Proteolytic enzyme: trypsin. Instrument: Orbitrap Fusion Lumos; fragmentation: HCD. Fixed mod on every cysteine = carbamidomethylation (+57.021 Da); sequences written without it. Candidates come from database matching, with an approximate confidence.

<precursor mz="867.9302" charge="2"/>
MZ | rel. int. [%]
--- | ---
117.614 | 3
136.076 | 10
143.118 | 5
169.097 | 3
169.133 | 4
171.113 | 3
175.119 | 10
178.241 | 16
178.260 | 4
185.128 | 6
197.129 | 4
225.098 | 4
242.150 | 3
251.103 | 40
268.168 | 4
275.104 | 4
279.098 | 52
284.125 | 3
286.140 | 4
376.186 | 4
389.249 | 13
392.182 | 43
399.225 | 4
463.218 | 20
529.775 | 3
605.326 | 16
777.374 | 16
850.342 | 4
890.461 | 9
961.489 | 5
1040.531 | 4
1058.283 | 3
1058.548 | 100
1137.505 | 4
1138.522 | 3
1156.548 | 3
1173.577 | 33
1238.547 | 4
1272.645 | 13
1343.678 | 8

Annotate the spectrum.
y1 175.119, y3 389.249, y5 605.326, y7 777.374, y8 890.461, y9 961.489, y10 1058.548, y10++ 529.775, y11 1173.577, y12 1272.645, y13 1343.678, b2 279.098, b3 392.182, b4 463.218, y10-H2O 1040.531, y11-NH3 1156.548, a2 251.103, internal AV-CO 143.118, internal PA 169.097, internal AV 171.113, internal LA 185.128, internal ALG 242.150, internal DPA 284.125, internal AVD 286.140, internal LAVD 399.225, immonium Y 136.076

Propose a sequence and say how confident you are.
- DYLAVDPALGDTDTLR (firm)